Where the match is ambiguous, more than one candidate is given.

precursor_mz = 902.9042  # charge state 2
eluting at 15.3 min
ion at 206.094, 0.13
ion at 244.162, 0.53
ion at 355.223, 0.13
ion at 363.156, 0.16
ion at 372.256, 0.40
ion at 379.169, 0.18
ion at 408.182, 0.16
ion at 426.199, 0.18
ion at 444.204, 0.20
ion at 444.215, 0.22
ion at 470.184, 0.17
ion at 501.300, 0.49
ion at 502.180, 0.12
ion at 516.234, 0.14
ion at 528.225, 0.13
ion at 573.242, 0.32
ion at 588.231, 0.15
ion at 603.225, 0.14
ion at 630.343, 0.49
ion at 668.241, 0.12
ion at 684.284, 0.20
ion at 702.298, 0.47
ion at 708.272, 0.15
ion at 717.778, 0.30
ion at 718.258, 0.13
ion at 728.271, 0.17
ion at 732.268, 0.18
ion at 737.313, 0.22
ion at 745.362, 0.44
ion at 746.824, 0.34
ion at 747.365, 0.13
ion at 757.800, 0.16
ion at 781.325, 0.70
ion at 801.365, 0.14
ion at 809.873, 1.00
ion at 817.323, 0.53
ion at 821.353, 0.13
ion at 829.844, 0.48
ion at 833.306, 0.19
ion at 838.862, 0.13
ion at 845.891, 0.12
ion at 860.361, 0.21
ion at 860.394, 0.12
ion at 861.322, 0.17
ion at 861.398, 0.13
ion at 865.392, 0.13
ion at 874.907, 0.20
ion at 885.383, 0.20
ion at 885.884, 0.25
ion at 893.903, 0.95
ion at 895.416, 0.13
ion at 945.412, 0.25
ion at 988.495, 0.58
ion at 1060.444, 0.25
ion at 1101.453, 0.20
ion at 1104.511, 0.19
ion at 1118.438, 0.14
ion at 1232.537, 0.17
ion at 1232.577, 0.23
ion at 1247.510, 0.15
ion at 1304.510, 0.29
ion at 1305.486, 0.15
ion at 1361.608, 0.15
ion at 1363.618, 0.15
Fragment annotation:
y13++	809.873
parent-H2O++	893.903
b13++	781.325
y8	988.495
b7	817.323
y2	244.162
y5	630.343
y4	501.300
b14++	829.844
b6	702.298
y6	745.362
y3	372.256
b5	573.242
b11	1304.510
b8	945.412
b9	1060.444
y10	1232.577
y12-NH3++	737.313
b6-H2O	684.284
b4	444.204
b4-H2O	426.199
b10++	588.231
b12-H2O++	708.272
y11	1361.608
y13-NH3++	801.365
y7 iso1	861.398
b14-NH3++	821.353
y14-H2O++	865.392
y7	860.394
First choice: GEKEEEDKDDEEKPK, probability 0.99
Precursor error: -4.0 ppm; Share of listed intensity explained: 63%; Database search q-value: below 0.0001; Observed mass: 1803.794 Da; Order not fixed by the main ion series: G1-E2, K3-E4

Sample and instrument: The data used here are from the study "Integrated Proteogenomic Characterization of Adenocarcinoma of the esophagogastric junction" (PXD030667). Organism(s): Homo sapiens. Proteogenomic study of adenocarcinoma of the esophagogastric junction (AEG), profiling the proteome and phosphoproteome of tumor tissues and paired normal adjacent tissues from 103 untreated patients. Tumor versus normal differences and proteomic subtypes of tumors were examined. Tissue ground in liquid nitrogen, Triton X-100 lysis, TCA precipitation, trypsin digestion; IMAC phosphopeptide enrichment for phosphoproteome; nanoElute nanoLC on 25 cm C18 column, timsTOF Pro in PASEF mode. The sample was digested using trypsin.